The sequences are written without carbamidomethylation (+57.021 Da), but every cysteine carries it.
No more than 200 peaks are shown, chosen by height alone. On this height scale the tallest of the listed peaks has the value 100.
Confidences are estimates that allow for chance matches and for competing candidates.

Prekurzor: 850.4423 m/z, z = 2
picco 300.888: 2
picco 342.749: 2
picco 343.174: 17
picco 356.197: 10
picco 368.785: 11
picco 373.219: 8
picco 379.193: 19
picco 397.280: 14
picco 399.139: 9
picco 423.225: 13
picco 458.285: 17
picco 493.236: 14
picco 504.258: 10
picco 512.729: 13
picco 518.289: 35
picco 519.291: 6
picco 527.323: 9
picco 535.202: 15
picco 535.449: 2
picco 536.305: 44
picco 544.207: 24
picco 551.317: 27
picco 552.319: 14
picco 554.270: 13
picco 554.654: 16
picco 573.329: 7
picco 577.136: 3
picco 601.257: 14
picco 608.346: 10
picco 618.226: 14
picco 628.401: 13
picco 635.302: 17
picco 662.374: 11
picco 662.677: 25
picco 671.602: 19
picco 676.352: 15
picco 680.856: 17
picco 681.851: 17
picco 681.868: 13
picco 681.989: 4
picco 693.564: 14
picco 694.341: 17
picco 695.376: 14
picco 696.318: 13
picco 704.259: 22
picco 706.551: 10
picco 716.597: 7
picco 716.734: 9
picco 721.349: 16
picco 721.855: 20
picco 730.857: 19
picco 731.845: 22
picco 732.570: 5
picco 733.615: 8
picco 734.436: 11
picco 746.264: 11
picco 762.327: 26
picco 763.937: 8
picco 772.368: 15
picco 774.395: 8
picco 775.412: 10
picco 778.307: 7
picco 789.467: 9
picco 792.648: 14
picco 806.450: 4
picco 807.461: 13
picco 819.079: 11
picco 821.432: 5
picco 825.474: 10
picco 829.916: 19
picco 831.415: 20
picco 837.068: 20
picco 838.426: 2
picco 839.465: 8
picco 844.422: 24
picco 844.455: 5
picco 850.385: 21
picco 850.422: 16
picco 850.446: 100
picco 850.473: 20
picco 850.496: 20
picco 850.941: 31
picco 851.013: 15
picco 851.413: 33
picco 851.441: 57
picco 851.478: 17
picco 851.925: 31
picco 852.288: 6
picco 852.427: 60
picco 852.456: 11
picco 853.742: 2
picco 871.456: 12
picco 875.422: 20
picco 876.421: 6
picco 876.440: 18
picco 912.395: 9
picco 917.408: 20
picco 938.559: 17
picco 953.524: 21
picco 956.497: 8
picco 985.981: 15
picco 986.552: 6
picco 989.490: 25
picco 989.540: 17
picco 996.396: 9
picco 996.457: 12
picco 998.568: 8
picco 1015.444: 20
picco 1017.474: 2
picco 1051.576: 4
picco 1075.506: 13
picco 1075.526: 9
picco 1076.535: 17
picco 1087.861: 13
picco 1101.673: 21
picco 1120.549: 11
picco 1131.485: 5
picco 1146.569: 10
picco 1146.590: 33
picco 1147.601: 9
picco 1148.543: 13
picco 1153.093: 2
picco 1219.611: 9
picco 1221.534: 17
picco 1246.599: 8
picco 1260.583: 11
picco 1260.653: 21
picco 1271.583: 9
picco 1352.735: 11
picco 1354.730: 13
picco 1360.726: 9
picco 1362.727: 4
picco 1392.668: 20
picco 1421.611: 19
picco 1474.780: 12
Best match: EPLTLASLLEEMPTR - high
Modified residues: none
Formula: C74H126N18O25S
Theoretical neutral mass: 1698.8862 Da
Mass error: -9.5 ppm
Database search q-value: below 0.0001
Observed mass: 1698.870 Da
Residues the ladder does not order: E1-L3, T4-L5, S7-L8, P13-R15
Interpreted peaks:
  356.197 y3-17
  373.219 y3
  423.225 b4-18
  504.258 y4
  536.305 b5-18
  680.856 y12^2
  807.461 b8-18
  825.474 b8
  850.446 precursor^2
  850.941 precursor^2 M+1
  851.441 precursor^2 M+2
  875.422 y7
  876.421 y7 M+1
  938.559 b9
  1075.526 y9
  1146.590 y10
  1147.601 y10 M+1
  1360.726 y12

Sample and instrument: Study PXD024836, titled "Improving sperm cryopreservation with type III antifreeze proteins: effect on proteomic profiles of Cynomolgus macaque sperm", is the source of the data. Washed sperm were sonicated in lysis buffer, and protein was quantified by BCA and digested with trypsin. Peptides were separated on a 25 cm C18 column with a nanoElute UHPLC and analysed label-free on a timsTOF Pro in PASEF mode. Recorded for this sample: organism: Macaca fascicularis; material: sperm. Enzyme: trypsin. MS/MS acquired on timsTOF Pro.